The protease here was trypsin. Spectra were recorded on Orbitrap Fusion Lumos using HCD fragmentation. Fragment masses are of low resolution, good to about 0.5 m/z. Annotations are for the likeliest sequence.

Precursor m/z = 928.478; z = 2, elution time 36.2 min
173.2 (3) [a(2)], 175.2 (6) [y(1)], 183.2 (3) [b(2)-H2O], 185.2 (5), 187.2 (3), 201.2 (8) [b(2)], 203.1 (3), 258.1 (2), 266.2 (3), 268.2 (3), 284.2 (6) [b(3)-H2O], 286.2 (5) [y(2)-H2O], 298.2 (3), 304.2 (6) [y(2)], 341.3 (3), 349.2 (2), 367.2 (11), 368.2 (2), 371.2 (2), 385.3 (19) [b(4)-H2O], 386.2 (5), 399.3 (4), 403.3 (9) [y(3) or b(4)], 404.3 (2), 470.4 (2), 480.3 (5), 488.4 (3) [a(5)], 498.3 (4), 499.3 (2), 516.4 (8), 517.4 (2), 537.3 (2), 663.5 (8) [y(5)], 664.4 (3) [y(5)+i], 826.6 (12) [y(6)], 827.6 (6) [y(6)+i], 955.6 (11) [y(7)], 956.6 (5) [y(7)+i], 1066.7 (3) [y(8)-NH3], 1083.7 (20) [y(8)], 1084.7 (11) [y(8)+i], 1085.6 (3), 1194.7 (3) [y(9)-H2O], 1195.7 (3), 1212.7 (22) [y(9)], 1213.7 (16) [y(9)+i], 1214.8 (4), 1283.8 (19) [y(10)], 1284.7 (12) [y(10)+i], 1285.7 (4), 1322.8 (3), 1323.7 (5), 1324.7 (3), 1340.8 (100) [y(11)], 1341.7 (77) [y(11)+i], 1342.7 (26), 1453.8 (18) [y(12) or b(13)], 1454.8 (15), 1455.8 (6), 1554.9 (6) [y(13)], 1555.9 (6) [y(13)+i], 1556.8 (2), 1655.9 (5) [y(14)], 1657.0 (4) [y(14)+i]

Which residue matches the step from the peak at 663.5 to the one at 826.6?
A gap of 163.1 fits tyrosine (Y), residue mass 163.1.

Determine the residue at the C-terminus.
Arginine (R)

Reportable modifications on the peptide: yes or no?
Nope.

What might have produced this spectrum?
VTTTIGAEQEYFLVER, probability 0.99